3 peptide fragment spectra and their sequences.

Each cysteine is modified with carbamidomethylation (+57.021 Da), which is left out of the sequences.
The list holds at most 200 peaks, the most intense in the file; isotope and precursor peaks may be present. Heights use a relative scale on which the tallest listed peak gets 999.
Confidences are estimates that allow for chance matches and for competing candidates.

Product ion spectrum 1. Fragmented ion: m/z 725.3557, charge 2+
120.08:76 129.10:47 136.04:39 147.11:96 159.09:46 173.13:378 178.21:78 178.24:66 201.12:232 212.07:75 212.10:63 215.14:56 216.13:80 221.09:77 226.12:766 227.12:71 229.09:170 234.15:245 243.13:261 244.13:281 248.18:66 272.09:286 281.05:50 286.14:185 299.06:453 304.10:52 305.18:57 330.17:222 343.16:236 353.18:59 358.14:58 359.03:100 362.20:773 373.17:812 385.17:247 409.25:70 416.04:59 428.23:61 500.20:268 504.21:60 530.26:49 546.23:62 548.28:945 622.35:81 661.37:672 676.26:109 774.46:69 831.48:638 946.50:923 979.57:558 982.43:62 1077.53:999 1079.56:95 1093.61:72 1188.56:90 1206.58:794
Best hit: (+43.01)-SIEMDGLLWGASK
Certainty: fairly high, 90%
Could also be: n/a
Chemical formula: C63H100N16O21S | Error: -0.1 ppm | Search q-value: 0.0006
Fragment annotation: 147.11: y1 | 234.15: y2 | 305.18: y3 | 362.20: y4 | 548.28: y5 | 661.37: y6 | 774.46: y7 | 831.48: y8 | 946.50: y9 | 1077.53: y10 | 1206.58: y11 | 244.13: b2 | 373.17: b3 | 504.21: b4 | 676.26: b6 | 129.10: y1-H2O | 1188.56: y11-H2O | 226.12: b2-H2O | 216.13: a2 | 215.14: IE-CO internal | 243.13: IE internal | 286.14: DGL internal | 304.10: MDG internal | 428.23: LWGA internal | 159.09: imm. W | 227.12: b2-H2O iso1

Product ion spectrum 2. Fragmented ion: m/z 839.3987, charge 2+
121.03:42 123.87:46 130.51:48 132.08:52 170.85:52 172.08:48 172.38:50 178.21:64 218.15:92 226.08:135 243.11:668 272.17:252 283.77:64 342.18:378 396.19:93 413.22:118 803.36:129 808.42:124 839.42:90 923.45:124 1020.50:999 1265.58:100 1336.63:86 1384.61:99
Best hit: NQVAMNPN(+0.98)NTIFDAK
Certainty: fairly high, 95%
Could also be: n/a
Chemical formula: C71H112N20O25S | Error: +0.0 ppm | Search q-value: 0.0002
Fragment annotation: 218.15: y2 | 808.42: y7 | 923.45: y8 | 1020.50: y9 | 1265.58: y11 | 1336.63: y12 | 243.11: b2 | 342.18: b3 | 413.22: b4 | 226.08: b2-NH3 | 396.19: b4-NH3

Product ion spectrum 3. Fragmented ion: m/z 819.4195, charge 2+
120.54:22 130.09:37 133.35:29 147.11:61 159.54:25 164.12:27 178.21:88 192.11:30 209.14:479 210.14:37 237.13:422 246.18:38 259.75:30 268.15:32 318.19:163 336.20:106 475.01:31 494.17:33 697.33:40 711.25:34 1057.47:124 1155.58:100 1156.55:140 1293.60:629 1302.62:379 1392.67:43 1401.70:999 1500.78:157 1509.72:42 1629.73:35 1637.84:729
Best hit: HVVFGTVVEGMDVVK with a sodium ion in place of a proton (+21.982 Da); the site is not settled
Certainty: fairly high, 90%
Could also be: n/a
Fragment annotation: 147.11: y1 | 246.18: y2 | 1155.58: y11 | 1302.62: y12 | 1401.70: y13 | 1500.78: y14 | 237.13: b2 | 336.20: b3 | 1293.60: b12 | 1392.67: b13 | 130.09: y1-NH3 | 318.19: b3-H2O | 209.14: a2 | 1637.84: precursor | 210.14: a2 iso1

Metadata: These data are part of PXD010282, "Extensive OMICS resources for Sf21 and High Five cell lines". Organisms in this study: Spodoptera frugiperda and Trichoplusia ni. Digestion of the proteins employed trypsin. Fragment peaks have been charge-reduced to 1+ wherever their charge could be determined.